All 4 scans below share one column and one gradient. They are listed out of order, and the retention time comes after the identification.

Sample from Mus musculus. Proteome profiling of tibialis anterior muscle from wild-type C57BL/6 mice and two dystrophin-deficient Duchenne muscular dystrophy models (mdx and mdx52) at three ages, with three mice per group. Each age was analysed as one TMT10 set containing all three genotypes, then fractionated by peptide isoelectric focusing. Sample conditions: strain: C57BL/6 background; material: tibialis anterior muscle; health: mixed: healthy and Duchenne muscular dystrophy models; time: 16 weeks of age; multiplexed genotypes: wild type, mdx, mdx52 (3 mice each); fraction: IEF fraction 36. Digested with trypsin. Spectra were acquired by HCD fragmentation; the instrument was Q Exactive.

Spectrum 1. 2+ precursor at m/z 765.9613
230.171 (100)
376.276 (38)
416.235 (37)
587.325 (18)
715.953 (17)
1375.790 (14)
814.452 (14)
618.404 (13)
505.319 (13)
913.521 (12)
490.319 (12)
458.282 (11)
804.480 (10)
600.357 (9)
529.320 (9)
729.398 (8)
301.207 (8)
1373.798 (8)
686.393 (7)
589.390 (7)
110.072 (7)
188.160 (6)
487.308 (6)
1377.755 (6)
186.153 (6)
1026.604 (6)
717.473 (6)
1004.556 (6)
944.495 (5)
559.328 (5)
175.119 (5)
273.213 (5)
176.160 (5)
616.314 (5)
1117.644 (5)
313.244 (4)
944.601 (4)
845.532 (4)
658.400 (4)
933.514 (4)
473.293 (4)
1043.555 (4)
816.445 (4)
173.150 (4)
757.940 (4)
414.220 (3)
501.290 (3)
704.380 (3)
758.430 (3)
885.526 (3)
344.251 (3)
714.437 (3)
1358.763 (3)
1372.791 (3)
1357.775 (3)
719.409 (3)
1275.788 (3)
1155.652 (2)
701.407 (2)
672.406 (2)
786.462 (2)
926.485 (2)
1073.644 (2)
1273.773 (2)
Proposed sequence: (tmt)-K(succ)EVQVIEK(tmt)
Match probability: 0.90
Matched peaks:
230.171 (100) = whole tag
376.276 (38) = y1
416.235 (37) = ?
587.325 (18) = b2
715.953 (17) = ?
1375.790 (14) = ?
814.452 (14) = b4
618.404 (13) = y3
505.319 (13) = y2
913.521 (12) = b5
490.319 (12) = ?
458.282 (11) = b1
804.480 (10) = ?
600.357 (9) = ?
529.320 (9) = ?
729.398 (8) = ?
301.207 (8) = ?
1373.798 (8) = ?
686.393 (7) = b3
589.390 (7) = ?
110.072 (7) = ?
188.160 (6) = ?
487.308 (6) = y2-H2O
1377.755 (6) = ?
186.153 (6) = ?
1026.604 (6) = b6
717.473 (6) = y4
1004.556 (6) = ?
944.495 (5) = ?
559.328 (5) = a2
175.119 (5) = ?
273.213 (5) = ?
176.160 (5) = ?
616.314 (5) = ?
1117.644 (5) = ?
313.244 (4) = ?
944.601 (4) = y6
845.532 (4) = y5
658.400 (4) = a3
933.514 (4) = ?
473.293 (4) = ?
1043.555 (4) = ?
816.445 (4) = ?
173.150 (4) = ?
757.940 (4) = ?
414.220 (3) = ?
501.290 (3) = ?
704.380 (3) = ?
758.430 (3) = ?
885.526 (3) = a5
344.251 (3) = ?
714.437 (3) = ?
1358.763 (3) = ?
1372.791 (3) = ?
1357.775 (3) = ?
719.409 (3) = ?
1275.788 (3) = ?
1155.652 (2) = b7
701.407 (2) = ?
672.406 (2) = ?
786.462 (2) = a4
926.485 (2) = ?
1073.644 (2) = y7
1273.773 (2) = ?
RT (min): 41.0

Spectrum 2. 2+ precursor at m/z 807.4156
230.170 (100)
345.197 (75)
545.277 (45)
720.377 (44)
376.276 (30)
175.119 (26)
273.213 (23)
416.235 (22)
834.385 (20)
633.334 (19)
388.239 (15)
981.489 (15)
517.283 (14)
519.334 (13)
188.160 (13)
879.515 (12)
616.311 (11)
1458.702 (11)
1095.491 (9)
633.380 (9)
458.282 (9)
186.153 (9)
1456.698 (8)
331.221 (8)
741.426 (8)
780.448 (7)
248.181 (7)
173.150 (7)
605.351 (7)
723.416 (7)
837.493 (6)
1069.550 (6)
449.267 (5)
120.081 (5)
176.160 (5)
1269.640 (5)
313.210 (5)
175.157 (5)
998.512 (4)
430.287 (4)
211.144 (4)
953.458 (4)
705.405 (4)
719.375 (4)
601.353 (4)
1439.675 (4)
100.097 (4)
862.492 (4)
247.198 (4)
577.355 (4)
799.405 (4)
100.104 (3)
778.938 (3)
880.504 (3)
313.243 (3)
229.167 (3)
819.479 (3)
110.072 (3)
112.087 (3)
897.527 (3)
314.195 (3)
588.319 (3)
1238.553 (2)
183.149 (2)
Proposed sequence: (tmt)-DAEAW(diox)FQEK(tmt)
Match probability: 0.90
Matched peaks:
230.170 (100) = whole tag
345.197 (75) = b1
545.277 (45) = b3
720.377 (44) = ?
376.276 (30) = y1
175.119 (26) = ?
273.213 (23) = ?
416.235 (22) = b2
834.385 (20) = b5
633.334 (19) = ?
388.239 (15) = a2
981.489 (15) = y5-NH3
517.283 (14) = a3
519.334 (13) = ?
188.160 (13) = ?
879.515 (12) = ?
616.311 (11) = b4
1458.702 (11) = ?
1095.491 (9) = ?
633.380 (9) = y3
458.282 (9) = ?
186.153 (9) = ?
1456.698 (8) = ?
331.221 (8) = ?
741.426 (8) = ?
780.448 (7) = y4
248.181 (7) = ?
173.150 (7) = ?
605.351 (7) = ?
723.416 (7) = ?
837.493 (6) = ?
1069.550 (6) = y6
449.267 (5) = ?
120.081 (5) = Imm-F
176.160 (5) = ?
1269.640 (5) = y8
313.210 (5) = ?
175.157 (5) = ?
998.512 (4) = y5
430.287 (4) = ?
211.144 (4) = ?
953.458 (4) = ?
705.405 (4) = ?
719.375 (4) = ?
601.353 (4) = ?
1439.675 (4) = ?
100.097 (4) = ?
862.492 (4) = ?
247.198 (4) = ?
577.355 (4) = ?
799.405 (4) = ?
100.104 (3) = ?
778.938 (3) = ?
880.504 (3) = ?
313.243 (3) = ?
229.167 (3) = ?
819.479 (3) = ?
110.072 (3) = ?
112.087 (3) = ?
897.527 (3) = ?
314.195 (3) = ?
588.319 (3) = a4
1238.553 (2) = b8
183.149 (2) = ?
RT (min): 48.2

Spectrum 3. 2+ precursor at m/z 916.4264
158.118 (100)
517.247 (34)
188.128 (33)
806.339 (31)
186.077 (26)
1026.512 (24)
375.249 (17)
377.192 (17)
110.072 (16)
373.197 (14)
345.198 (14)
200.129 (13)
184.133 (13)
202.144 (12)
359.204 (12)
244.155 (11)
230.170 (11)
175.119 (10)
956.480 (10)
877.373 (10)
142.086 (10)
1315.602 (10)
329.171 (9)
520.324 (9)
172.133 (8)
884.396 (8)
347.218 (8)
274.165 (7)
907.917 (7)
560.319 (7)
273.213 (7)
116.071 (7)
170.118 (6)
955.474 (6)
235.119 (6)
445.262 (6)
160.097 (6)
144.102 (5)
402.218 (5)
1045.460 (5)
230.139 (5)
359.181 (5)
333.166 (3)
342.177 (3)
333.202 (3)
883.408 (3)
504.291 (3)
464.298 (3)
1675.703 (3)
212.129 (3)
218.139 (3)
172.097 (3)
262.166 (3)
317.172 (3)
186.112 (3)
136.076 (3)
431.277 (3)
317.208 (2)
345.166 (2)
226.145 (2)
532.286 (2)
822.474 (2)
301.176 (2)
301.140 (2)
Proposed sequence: (tmt)-N(deam)GDSSDAPAYGAHPSR
Match probability: 0.99
Matched peaks:
158.118 (100) = ?
517.247 (34) = b3
188.128 (33) = ?
806.339 (31) = b6
186.077 (26) = ?
1026.512 (24) = y10
375.249 (17) = ?
377.192 (17) = ?
110.072 (16) = Imm-H
373.197 (14) = ?
345.198 (14) = b1
200.129 (13) = ?
184.133 (13) = ?
202.144 (12) = ?
359.204 (12) = y3
244.155 (11) = ?
230.170 (11) = whole tag
175.119 (10) = y1
956.480 (10) = ?
877.373 (10) = b7
142.086 (10) = ?
1315.602 (10) = y13
329.171 (9) = ?
520.324 (9) = ?
172.133 (8) = ?
884.396 (8) = ?
347.218 (8) = ?
274.165 (7) = ?
907.917 (7) = precursor-NH3++
560.319 (7) = ?
273.213 (7) = ?
116.071 (7) = ?
170.118 (6) = ?
955.474 (6) = y9
235.119 (6) = ?
445.262 (6) = ?
160.097 (6) = ?
144.102 (5) = ?
402.218 (5) = b2
1045.460 (5) = b9
230.139 (5) = ?
359.181 (5) = ?
333.166 (3) = ?
342.177 (3) = y3-NH3
333.202 (3) = ?
883.408 (3) = ?
504.291 (3) = ?
464.298 (3) = ?
1675.703 (3) = ?
212.129 (3) = ?
218.139 (3) = ?
172.097 (3) = ?
262.166 (3) = ?
317.172 (3) = ?
186.112 (3) = ?
136.076 (3) = Imm-Y
431.277 (3) = ?
317.208 (2) = ?
345.166 (2) = ?
226.145 (2) = ?
532.286 (2) = ?
822.474 (2) = ?
301.176 (2) = ?
301.140 (2) = ?
RT (min): 17.9

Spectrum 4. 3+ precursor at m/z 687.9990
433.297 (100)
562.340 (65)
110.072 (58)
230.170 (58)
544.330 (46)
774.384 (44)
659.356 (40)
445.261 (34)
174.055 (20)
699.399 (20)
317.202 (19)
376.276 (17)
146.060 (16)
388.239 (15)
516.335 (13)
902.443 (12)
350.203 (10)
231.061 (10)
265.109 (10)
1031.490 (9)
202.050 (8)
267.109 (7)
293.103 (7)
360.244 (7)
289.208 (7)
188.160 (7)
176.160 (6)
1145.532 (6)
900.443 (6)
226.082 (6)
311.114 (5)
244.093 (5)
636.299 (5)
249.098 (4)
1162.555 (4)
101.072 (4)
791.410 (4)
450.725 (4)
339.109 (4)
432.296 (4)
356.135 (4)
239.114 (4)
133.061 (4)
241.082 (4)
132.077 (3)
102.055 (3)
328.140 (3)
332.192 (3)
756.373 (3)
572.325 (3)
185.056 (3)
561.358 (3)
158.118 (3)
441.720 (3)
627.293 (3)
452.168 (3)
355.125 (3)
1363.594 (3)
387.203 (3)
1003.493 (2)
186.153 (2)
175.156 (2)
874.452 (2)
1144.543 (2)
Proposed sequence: (tmt)-SAGVDDQENW(diox)HEGK(tmt)
Match probability: 0.90
Matched peaks:
433.297 (100) = y2
562.340 (65) = y3
110.072 (58) = Imm-H
230.170 (58) = whole tag
544.330 (46) = b4
774.384 (44) = b6
659.356 (40) = b5
445.261 (34) = b3
174.055 (20) = ?
699.399 (20) = y4
317.202 (19) = b1
376.276 (17) = y1
146.060 (16) = ?
388.239 (15) = b2
516.335 (13) = a4
902.443 (12) = b7
350.203 (10) = y4++
231.061 (10) = internal DD
265.109 (10) = ?
1031.490 (9) = b8
202.050 (8) = ?
267.109 (7) = internal HE
293.103 (7) = ?
360.244 (7) = a2
289.208 (7) = a1
188.160 (7) = ?
176.160 (6) = ?
1145.532 (6) = b9
900.443 (6) = y5-NH3
226.082 (6) = ?
311.114 (5) = ?
244.093 (5) = internal DQ
636.299 (5) = y8-NH3++
249.098 (4) = internal HE-H2O
1162.555 (4) = ?
101.072 (4) = Imm-Q
791.410 (4) = ?
450.725 (4) = y5-NH3++
339.109 (4) = ?
432.296 (4) = ?
356.135 (4) = internal W(diox)H
239.114 (4) = internal HE-CO
133.061 (4) = ?
241.082 (4) = ?
132.077 (3) = ?
102.055 (3) = Imm-E
328.140 (3) = internal W(diox)H-CO
332.192 (3) = ?
756.373 (3) = b6-H2O
572.325 (3) = ?
185.056 (3) = ?
561.358 (3) = ?
158.118 (3) = ?
441.720 (3) = ?
627.293 (3) = ?
452.168 (3) = ?
355.125 (3) = ?
1363.594 (3) = b10
387.203 (3) = ?
1003.493 (2) = a8
186.153 (2) = ?
175.156 (2) = ?
874.452 (2) = a7
1144.543 (2) = ?
RT (min): 25.5